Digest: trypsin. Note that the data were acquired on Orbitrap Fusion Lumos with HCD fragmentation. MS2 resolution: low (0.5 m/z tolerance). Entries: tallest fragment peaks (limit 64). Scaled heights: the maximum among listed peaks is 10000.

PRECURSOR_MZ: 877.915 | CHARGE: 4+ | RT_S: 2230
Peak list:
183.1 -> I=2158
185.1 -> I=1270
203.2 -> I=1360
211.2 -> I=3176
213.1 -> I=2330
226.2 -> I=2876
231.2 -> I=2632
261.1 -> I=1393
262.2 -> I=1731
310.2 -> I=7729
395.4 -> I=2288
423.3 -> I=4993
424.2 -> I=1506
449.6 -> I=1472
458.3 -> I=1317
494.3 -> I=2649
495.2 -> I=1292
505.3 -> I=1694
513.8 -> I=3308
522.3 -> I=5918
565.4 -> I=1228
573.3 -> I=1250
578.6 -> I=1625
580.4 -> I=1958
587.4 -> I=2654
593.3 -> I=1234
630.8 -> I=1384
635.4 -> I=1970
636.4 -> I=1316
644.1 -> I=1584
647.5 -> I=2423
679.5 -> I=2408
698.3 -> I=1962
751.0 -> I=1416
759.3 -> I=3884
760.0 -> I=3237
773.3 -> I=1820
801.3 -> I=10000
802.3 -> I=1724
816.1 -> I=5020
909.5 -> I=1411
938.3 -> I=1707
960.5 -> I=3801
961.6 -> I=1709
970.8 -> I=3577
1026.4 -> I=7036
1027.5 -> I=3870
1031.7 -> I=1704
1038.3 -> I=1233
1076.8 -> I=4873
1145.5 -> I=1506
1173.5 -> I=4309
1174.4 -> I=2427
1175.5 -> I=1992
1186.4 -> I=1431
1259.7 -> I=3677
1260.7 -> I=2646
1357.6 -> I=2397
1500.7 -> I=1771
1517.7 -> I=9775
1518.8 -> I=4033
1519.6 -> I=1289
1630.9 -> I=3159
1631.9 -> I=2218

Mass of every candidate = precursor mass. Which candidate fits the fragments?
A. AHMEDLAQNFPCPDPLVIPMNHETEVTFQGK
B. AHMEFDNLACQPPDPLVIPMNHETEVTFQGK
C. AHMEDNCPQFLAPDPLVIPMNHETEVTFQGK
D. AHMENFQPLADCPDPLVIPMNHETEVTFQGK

Candidate C: AHMEDNCPQFLAPDPLVIPMNHETEVTFQGK. Matches among the b and y ions: 15 for A, 16 for B, 21 for C and 13 for D.

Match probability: 99%
Fragment annotation: 449.6 (b8++), 513.8 (b9++), 580.4 (y5+), 587.4 (b10++), 644.1 (b11++), 647.5 (y17+++), 679.5 (y6+ or b12++), 698.3 (b6+), 759.3 (y13++), 773.3 (a7+), 801.3 (b7+), 802.3 (b7+ M+1), 816.1 (y14++), 909.5 (y8+), 970.8 (y17++), 1026.4 (b9+), 1027.5 (b9+ M+1), 1076.8 (y19++), 1145.5 (a10+), 1173.5 (b10+), 1174.4 (b10+ M+1), 1357.6 (b12+), 1500.7 (y13-NH3+), 1517.7 (y13+), 1518.8 (y13+ M+1), 1630.9 (y14+), 1631.9 (y14+ M+1)